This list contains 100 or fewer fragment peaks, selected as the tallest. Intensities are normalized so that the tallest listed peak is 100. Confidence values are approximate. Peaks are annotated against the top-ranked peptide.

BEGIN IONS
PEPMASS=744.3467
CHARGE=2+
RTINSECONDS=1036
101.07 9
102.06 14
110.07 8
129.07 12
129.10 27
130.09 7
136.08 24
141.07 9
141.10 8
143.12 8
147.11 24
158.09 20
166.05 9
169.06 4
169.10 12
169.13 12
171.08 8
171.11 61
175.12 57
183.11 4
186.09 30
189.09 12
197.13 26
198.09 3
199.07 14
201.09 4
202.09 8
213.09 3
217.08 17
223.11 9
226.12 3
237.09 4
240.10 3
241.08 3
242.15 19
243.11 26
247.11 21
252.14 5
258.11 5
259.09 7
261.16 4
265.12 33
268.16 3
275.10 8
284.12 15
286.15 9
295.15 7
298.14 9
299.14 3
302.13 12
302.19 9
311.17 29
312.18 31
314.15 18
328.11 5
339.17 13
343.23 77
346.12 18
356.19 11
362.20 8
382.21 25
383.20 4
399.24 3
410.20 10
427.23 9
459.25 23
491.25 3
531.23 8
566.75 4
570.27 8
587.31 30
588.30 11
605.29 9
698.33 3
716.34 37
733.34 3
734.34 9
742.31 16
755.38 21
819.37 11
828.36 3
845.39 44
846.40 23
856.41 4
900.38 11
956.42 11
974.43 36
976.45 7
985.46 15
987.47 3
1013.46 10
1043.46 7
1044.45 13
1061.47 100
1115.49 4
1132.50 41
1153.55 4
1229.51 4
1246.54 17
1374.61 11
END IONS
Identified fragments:
101.07  imm Q
102.06  imm E
110.07  imm H
129.07  int. GA
143.12  a2
158.09  y1-17
171.11  b2
175.12  y1
186.09  int. AN
189.09  int. SE-28
199.07  int. SE-18
217.08  int. SE
240.10  int. EQ-18
241.08  int. EE-18
242.15  b3
243.11  int. GAN
258.11  int. EQ
259.09  int. EE
295.15  y2-17
312.18  y2
314.15  int. GANA
328.11  int. SEE-18
339.17  b4-17
346.12  int. SEE
356.19  b4
399.24  a5
410.20  b5-17
427.23  b5
459.25  y3
531.23  y8(2+)
566.75  y9(2+)
570.27  y4-17
587.31  y4
698.33  y5-18
716.34  y5
828.36  y6-17
845.39  y6
956.42  y7-18
974.43  y7
1043.46  y8-18
1061.47  y8
1115.49  y9-17
1132.50  y9
1229.51  y10-17
1246.54  y10
1374.61  y12
Interpretation: LGANASEEEQFHR
Conf.: very strong
Formula: C62H94N20O23 | Calculated mass: 1486.6801 Da | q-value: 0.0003 | Protein: Complex 1 LYR protein domain-containing protein (PHATRDRAFT_bd1704, B7S480) | Neutral mass: 1486.679 Da | Order not fixed by the main ion series: none

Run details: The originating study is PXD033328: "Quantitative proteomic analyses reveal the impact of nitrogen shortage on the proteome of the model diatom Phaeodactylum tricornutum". Origin (species): Phaeodactylum tricornutum. Sample conditions: strain: Pt1 CCMP2561; material: cells; time: 7 days. Proteolysis was carried out with trypsin. Which instrument and fragmentation? Q Exactive HF and HCD.